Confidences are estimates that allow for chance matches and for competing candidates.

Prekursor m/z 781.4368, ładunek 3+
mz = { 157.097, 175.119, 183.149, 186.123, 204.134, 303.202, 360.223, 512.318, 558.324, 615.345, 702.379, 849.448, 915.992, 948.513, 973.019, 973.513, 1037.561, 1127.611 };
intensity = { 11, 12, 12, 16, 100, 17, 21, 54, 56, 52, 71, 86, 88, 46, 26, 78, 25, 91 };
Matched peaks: 204.134 = y2, 915.992 = y18^2+, 849.448 = y9, 702.379 = y8, 558.324 = y6, 512.318 = b5, 615.345 = y7, 948.513 = y10, 973.019 = y19^2+, 360.223 = y4, 303.202 = y3, 186.123 = y2-18, 157.097 = b2
Peptide: VGLKNPNRPIASFVFSGPTGVGK
Confidence: confident
Modified residues: none | Elemental formula: C107H172N30O29 | Precursor mass error: -0.9 ppm | Matched intensity: 75% | Bond coverage: 11 of 22 | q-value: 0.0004 | Observed mass: 2341.289 Da

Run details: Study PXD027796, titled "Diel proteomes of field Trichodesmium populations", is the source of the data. Sample details: organism: Trichodesmium; material: colonies of mixed morphology; setting: open ocean surface, subtropical Atlantic; extract: SDS protein extract, tryptic digest. Protease used: trypsin. These spectra were measured on Q Exactive HF.